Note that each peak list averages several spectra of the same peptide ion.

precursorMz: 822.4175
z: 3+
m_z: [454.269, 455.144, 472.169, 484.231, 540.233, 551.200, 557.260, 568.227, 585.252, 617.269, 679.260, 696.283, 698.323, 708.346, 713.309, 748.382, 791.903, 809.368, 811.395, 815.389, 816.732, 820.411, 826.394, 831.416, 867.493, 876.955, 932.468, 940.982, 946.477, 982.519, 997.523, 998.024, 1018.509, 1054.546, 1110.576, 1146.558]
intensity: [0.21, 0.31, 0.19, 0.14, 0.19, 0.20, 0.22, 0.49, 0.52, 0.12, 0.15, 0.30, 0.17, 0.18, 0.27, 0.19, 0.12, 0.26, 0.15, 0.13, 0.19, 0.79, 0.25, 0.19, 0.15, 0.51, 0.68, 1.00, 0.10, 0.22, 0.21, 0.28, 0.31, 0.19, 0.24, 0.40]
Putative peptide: GDANNIQIGSGTNIQDNSLVHVAK
Assignment confidence: 90%
Elemental formula: C102H169N33O38; Monoisotopic mass: 2464.2306 Da
Ions assigned: 454.269 = y4, 867.493 = y8, 982.519 = y9, 1110.576 = y10, 748.382 = y14(2+), 791.903 = y15(2+), 820.411 = y16(2+), 876.955 = y17(2+), 940.982 = y18(2+), 997.523 = y19(2+), 1054.546 = y20(2+), 472.169 = b5, 585.252 = b6, 713.309 = b7, 826.394 = b8, 932.468 = y18-17(2+), 455.144 = b5-17, 568.227 = b6-17, 696.283 = b7-17, 809.368 = b8-17, 557.260 = a6, 816.732 = prec-17(3+), 998.024 = y19(2+)+i

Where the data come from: Organism of origin: Zea mays. Which fragmentation method? CID.